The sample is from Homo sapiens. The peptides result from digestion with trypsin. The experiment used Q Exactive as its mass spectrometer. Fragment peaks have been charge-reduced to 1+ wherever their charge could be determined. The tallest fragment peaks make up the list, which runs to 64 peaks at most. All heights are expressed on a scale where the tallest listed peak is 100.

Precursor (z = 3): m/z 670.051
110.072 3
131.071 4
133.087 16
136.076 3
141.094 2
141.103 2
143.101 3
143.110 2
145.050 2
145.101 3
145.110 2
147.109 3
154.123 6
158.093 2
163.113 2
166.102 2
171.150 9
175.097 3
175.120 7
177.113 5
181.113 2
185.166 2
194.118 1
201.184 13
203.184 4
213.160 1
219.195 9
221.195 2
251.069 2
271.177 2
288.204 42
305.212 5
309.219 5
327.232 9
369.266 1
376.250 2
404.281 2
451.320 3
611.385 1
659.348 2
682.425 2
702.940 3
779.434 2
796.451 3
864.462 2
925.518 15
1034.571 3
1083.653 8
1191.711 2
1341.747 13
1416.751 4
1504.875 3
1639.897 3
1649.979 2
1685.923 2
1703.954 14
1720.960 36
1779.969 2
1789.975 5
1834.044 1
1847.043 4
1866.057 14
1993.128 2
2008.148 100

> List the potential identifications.
  LVREIAQDFK[+304.2054]TDLR (99%)

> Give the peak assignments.
y1-NH3 at 158.09, y1 at 175.12, a2 at 185.17, b2 at 213.16, y2-NH3 at 271.18, y2 at 288.20, intact tag at 305.21, b3 at 369.27, b5 at 611.39, b6 at 682.43, int DFK[+304.2054]T at 796.45, b8 at 925.52, y6 at 1083.65, b10 at 1504.88, y11 at 1639.90, b12-NH3 at 1703.95, b12 at 1720.96, b13 at 1834.04, precursor at 2008.15

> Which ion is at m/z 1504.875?
Ion b10 is the peak at m/z 1504.875: the first 10 residues (LVREIAQDFK), charge 1+.